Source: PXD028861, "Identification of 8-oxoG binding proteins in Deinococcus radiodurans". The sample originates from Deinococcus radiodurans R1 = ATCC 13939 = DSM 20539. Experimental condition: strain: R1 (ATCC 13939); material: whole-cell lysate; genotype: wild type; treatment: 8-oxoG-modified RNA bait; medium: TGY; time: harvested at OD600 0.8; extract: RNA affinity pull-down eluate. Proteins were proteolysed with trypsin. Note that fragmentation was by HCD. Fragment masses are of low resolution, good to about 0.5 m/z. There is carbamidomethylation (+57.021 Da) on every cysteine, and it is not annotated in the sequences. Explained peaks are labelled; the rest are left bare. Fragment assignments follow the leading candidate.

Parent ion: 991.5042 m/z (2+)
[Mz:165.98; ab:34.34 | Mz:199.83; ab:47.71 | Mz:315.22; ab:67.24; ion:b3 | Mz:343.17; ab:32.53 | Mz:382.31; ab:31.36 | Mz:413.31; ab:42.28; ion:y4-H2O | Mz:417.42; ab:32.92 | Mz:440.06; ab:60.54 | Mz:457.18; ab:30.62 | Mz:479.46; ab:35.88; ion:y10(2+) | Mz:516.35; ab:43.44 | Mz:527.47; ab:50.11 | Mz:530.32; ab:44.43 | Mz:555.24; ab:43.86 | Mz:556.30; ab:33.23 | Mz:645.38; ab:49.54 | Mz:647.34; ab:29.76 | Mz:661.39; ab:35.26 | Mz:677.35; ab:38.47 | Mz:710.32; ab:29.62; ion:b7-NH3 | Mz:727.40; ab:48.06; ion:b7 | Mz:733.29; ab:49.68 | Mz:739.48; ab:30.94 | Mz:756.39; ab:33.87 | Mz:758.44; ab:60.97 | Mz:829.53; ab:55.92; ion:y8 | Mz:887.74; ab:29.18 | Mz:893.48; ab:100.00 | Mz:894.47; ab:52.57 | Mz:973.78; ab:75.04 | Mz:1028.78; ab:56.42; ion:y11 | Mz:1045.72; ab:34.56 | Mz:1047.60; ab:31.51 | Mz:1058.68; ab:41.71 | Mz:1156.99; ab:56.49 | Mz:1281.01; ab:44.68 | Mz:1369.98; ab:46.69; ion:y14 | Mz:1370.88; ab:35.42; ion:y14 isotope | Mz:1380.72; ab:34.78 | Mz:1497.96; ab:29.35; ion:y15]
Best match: AQDVAQNVQAGAQQAAANVK
P(correct): 90%
Runners-up: none
Mods: none
Monoisotopic mass: 1980.9977 Da
Mass error: -2.0 ppm
Bond coverage: 7 of 19
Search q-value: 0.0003
From protein: Protein DR_1172 (DR_1172, Q9RV58)
Organism: Deinococcus radiodurans
Stretches of unproven order: A1-D3, V4-A5, V8-Q9, G11-A12, Q13-K20